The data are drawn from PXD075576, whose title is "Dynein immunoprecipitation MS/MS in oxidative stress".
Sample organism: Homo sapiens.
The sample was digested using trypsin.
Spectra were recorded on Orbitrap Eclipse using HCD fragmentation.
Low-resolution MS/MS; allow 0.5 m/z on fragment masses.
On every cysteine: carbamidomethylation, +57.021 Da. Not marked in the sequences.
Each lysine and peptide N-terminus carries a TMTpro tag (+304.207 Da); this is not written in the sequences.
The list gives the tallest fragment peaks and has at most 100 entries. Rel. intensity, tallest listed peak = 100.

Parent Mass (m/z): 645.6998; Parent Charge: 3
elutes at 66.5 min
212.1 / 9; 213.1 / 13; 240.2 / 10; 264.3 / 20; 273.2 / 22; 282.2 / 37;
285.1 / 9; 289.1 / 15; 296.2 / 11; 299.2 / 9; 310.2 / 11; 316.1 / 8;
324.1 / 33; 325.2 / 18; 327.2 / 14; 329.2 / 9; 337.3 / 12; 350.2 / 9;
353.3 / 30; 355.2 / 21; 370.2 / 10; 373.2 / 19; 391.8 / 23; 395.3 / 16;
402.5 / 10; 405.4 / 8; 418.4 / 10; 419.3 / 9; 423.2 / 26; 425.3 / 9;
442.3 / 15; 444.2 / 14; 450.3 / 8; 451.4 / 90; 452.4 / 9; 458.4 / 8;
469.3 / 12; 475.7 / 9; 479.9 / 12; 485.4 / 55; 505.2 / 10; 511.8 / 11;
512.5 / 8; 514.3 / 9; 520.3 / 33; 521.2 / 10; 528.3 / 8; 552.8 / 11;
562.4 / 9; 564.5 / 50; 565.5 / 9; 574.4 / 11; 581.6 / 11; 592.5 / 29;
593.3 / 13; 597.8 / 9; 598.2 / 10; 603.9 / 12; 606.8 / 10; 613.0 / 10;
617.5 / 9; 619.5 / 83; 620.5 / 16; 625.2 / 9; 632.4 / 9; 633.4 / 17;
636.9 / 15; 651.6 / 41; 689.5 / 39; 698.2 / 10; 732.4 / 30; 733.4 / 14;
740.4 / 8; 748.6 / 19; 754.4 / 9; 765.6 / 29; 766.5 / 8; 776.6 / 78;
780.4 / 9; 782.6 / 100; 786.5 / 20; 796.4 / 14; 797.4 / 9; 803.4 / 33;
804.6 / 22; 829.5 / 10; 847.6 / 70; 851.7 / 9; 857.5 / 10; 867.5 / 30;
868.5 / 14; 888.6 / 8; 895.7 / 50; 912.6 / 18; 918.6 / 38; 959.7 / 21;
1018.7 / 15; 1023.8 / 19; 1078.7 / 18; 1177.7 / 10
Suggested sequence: NSLYLQM[Oxidation]NSLK (99%)
Modified residues: oxidation on M7; Elemental formula: C73[13C]14H145N17[15N]4O25S; Matched intensity: 26%; Bond coverage: 8 of 10; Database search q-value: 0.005; From protein: Immunoglobulin heavy variable 3-72 (IGHV3-72, A0A0B4J1Y9); Position in protein: 98-108; Species: Homo sapiens; Observed mass: 1934.078 Da; Order taken from the database: N1-L3
Fragment assignments: y1 at 451.4; y1 isotope at 452.4; y2 at 564.5; y2 isotope at 565.5; b3 at 619.5; b3 isotope at 620.5; y3 at 651.6; y4 at 765.6; y4 isotope at 766.5; b4 at 782.6; b5 at 895.7; y5 at 912.6